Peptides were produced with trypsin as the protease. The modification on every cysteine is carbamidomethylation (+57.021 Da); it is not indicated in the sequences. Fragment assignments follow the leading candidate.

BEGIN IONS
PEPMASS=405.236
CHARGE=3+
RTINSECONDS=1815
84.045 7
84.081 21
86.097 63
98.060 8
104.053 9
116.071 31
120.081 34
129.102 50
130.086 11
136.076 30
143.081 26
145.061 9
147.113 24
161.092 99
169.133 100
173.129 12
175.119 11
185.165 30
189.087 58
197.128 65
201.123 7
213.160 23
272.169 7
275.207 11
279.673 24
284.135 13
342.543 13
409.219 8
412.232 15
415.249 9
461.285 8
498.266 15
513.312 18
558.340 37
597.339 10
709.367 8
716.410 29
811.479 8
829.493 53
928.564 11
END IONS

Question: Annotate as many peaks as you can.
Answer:
ion	m/z
internal PV-CO	169.133
a2	161.092
internal PV	197.128
immonium L/I	86.097
b2	189.087
y7	829.493
y1-H2O	129.102
y4	558.340
internal VI-CO	185.165
y6	716.410
y1	147.113
y4++	279.673
internal VI	213.160
immonium K-NH3	84.081
y9++	513.312
internal PWK	412.232
y9+++	342.543
y8	928.564
y2	275.207
y1-NH3	130.086
y7++	415.249
y3	461.285
y7-H2O	811.479

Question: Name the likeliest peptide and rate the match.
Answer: TSPVIGTPWKK [0.99]